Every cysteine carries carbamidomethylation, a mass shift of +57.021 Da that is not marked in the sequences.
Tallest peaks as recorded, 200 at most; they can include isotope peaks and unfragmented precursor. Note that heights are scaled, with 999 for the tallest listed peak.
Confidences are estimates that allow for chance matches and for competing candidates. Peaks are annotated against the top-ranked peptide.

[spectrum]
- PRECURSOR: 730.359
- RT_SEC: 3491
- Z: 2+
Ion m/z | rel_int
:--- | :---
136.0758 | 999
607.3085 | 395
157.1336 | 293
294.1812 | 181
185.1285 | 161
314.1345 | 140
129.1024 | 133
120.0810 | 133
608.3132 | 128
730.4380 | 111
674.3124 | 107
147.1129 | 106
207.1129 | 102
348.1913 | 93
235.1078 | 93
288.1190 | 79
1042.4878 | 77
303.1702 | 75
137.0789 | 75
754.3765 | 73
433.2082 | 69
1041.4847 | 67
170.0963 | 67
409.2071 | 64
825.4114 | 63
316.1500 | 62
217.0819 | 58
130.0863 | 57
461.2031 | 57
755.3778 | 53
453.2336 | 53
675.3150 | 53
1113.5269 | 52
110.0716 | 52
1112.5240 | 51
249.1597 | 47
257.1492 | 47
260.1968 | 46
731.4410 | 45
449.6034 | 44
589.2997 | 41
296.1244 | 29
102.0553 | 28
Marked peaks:
102.0553  imm. E
120.0810  imm. F
129.1024  y1-H2O
130.0863  y1-NH3
136.0758  imm. Y
137.0789  imm. Y 13C
147.1129  y1
157.1336  a2
185.1285  b2
207.1129  int(YA-CO)
217.0819  int(SE)
235.1078  int(YA)
288.1190  int(ASE)
294.1812  y2
296.1244  int(PTD-H2O)
314.1345  int(PTD)
348.1913  b3
409.2071  y3
461.2031  int(FPTD)
589.2997  y5-H2O
607.3085  y5
608.3132  y5 13C
754.3765  y6
755.3778  y6 13C
825.4114  y7
1041.4847  y9
1042.4878  y9 13C
1112.5240  y10
1113.5269  y10 13C
Peptide candidates:
  ALYASEAFPTDFK | 0.99
PTMs: none; Elemental formula: C69H98N14O21; Matched intensity: 82%; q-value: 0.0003; Protein: Serpin family A member 3 (SERPINA3, F6ZLR1); Protein positions: 209-221; Species: Equus caballus

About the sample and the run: Source species: Equus caballus. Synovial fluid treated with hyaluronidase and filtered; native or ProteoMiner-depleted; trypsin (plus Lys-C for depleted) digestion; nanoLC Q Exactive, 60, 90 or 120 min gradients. Recorded for this sample: material: synovial fluid; extract: ProteoMiner depleted. Proteins were cut into peptides with trypsin. Measurements were performed with Q Exactive as the instrument.